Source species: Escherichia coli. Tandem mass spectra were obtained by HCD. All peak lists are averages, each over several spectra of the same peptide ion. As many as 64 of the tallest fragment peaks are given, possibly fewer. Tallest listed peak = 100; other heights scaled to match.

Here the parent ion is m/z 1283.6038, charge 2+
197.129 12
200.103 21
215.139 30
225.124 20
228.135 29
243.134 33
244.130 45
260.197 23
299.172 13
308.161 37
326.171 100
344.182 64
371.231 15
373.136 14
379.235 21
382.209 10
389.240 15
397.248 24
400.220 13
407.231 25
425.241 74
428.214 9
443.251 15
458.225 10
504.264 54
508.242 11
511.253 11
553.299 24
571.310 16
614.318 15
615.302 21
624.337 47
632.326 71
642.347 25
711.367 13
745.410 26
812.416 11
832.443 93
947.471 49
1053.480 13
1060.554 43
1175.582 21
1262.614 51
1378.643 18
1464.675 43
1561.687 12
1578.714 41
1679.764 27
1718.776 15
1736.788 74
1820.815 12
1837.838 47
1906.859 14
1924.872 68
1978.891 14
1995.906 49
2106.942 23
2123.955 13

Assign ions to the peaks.
326.171 -> b3-H2O; 832.443 -> y7; 1736.788 -> y16; 425.241 -> b4-H2O; 632.326 -> y5; 1924.872 -> y18; 344.182 -> b3; 504.264 -> y4; 1262.614 -> y11; 947.471 -> y8; 1995.906 -> y19; 1837.838 -> y17; 624.337 -> b6-H2O; 1464.675 -> y13; 1060.554 -> y9; 1578.714 -> y14; 243.134 -> b2; 215.139 -> a2; 228.135 -> internal-VQ; 1679.764 -> y15; 745.410 -> y6; 642.347 -> b6; 553.299 -> b5-H2O; 260.197 -> y2; 2106.942 -> y20-NH3; 1175.582 -> y10; 200.103 -> internal-QA; 615.302 -> y5-NH3; 225.124 -> b2-H2O; 571.310 -> b5; 614.318 -> y5-H2O; 443.251 -> b4; 1718.776 -> y16-H2O; 371.231 -> y3-H2O; 389.240 -> y3; 373.136 -> internal-QDE; 1906.859 -> y18-H2O; 1978.891 -> y19-NH3; 1053.480 -> y20-H2O^2; 711.367 -> b7-H2O; 400.220 -> internal-TVQA; 2123.955 -> y20; 299.172 -> internal-VQA; 1561.687 -> y14-NH3; 1820.815 -> y17-NH3; 812.416 -> b8-H2O

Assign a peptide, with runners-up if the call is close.
ELTVQASTGTNSDSDLDSIQDEIK - 0.99

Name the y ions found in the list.
y2, y3, y4, y5, y6, y7, y8, y9, y10, y11, y13, y14, y15, y16, y17, y18, y19 and y20.